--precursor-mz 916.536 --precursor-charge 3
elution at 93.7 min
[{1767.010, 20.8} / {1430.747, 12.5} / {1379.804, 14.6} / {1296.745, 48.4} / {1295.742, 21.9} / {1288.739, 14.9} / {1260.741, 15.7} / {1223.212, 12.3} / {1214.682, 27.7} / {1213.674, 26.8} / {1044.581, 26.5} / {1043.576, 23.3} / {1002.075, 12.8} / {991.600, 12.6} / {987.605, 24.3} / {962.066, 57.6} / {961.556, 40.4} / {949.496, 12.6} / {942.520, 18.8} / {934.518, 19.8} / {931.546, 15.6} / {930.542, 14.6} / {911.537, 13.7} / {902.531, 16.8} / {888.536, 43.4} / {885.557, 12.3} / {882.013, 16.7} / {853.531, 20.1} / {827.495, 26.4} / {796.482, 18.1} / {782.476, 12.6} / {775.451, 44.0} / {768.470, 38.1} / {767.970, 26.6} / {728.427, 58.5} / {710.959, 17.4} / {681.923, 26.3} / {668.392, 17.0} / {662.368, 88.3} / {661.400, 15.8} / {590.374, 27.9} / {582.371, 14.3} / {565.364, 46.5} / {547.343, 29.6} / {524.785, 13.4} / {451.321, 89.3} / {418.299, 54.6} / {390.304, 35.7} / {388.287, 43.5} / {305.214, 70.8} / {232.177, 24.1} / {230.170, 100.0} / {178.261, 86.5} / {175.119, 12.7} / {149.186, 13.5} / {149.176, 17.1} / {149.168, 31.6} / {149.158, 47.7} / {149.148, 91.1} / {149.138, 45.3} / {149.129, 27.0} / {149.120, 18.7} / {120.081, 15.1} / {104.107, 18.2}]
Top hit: [TMTpro]-LEDLIVK[TMTpro]DGLTDVYNK[TMTpro]
Posterior probability: 99%
Alternatives: n/a
PTMs: a TMTpro tag on the N-terminus, a TMTpro tag on K7 and a TMTpro tag on K16
Calculated monoisotopic mass: 2746.5938 Da
Backbone bonds with an ion: 14 of 15
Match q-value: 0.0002
Taxon: Mus musculus
Observed mass: 2746.586 Da
Peaks accounted for:
305.214  tag ion
390.304  a1
418.299  b1
451.321  y1
547.343  b2
565.364  y2
662.368  b3
728.427  y3
767.970  b8++
768.470  b8++ isotope
775.451  b4
796.482  b9++
827.495  y4
888.536  b5
930.542  y11++
942.520  y5
987.605  b6
1002.075  b13-NH3++
1043.576  y6
1044.581  y6 isotope
1213.674  y8
1214.682  y8 isotope

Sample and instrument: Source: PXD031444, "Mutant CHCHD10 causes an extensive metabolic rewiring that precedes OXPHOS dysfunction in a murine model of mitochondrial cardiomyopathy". Organism(s): Mus musculus. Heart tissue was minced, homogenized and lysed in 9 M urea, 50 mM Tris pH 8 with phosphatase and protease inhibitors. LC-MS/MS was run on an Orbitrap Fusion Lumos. The sample: material: heart. Proteins were digested with trypsin. Which instrument and fragmentation? Orbitrap Fusion Lumos and HCD.